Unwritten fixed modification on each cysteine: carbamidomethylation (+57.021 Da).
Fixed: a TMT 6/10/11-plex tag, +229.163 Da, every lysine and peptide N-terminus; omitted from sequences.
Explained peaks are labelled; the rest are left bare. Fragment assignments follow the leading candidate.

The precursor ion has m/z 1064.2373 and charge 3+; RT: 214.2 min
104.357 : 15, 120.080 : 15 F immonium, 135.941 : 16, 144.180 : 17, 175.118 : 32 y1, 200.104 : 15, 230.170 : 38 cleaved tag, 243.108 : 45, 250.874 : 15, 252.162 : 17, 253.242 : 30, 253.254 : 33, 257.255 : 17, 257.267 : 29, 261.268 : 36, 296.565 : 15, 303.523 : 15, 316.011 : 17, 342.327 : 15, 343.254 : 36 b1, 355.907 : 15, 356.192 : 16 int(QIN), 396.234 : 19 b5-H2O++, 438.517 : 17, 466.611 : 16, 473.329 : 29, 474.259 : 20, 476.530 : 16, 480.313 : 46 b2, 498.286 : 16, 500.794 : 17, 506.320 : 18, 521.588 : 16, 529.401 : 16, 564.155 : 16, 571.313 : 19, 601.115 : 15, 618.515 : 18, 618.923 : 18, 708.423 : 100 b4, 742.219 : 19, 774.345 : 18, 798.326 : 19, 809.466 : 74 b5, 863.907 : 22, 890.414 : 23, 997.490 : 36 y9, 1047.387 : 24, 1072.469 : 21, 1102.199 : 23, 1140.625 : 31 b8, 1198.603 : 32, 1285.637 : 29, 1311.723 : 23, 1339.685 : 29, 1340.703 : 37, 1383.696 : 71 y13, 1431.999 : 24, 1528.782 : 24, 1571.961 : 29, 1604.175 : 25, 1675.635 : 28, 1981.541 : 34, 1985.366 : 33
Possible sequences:
- LHIDTPSFAQINQLVSTVMSTSTTTLR [90%]
Mods: only the fixed ones; Molecular formula: C136[13C]4H233N36[15N]O45S; Theoretical neutral mass: 3189.6907 Da; Mass error: -0.2 ppm; Bonds covered: 8 of 26; Protein match: Tubulin chain gamma-1 (AM593_03367, A0A3L5TU60); Protein positions: 33-59; Order not shown by the fragments: I3-D4, P6-F8, A9-L14, V15-V18, M19-L26

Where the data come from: The sample originates from Mytilus galloprovincialis. Sample conditions: material: oocytes; multiplexed conditions: seawater control, DMSO 1.5 M, ethylene glycol 1.5 M, each cryoprotectant with flash freezing or monitored slow freezing; fraction: 8. The protein sample was treated with trypsin for digestion. Source instrument: LTQ Orbitrap Elite.